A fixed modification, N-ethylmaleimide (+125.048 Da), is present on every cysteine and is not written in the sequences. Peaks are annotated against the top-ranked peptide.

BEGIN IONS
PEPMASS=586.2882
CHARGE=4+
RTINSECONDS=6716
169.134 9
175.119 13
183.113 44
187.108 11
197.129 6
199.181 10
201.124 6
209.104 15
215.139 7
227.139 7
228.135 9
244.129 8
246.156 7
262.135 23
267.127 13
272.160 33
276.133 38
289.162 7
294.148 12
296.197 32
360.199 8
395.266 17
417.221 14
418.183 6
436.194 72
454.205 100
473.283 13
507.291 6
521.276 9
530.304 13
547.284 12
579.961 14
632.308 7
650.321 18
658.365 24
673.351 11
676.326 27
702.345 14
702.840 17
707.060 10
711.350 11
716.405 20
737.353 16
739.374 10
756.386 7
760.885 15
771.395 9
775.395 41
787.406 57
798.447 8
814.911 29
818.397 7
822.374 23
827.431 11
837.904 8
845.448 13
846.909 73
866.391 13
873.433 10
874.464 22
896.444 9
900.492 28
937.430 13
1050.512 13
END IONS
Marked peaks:
y2 +M[Oxidation]K 294.15
y4 +NL 521.28
y6 +SE 737.35
y7 +E 866.39
y8 +A 937.43
y9 +L 1050.51
y12++ +QDK 711.35
y13++ +V 760.89
y14++ +D 818.40
y16++ +VG 896.44
b2 +HA 209.10
b5 +TGS 454.21
b6++ +P 276.13
b7 +V 650.32
b9 +GD 822.37
b17++ 846.91
y6-CH4SO 673.35
y8-CH4SO 873.43
y12-H2O++ 702.35
y12-NH3++ 702.84
b5-H2O 436.19
b6-H2O++ 267.13
b17-H2O++ 837.90
internal-PV-CO 169.13
internal-PV 197.13
internal-VQ 228.14
internal-DK 244.13
Leading candidate: HATGSPVGDVQDKLAESENLM[Oxidation]K
Probability: 0.99
Modifications: oxidation on M21; Molecular formula: C97H160N28O37S; Calculated mass: 2341.1220 Da; Precursor mass error: +0.7 ppm; Bond coverage: 14 of 21; Residues the ladder does not order: H1-A2, T3-S5, Q11-K13, N19-L20, M21-K22

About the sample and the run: Source organism: Drosophila melanogaster. Experimental condition: strain: S2R+; material: cells; genotype: control knockdown (lacZ dsRNA). The digestion used trypsin. Recorded with HCD fragmentation (instrument: Q Exactive Plus).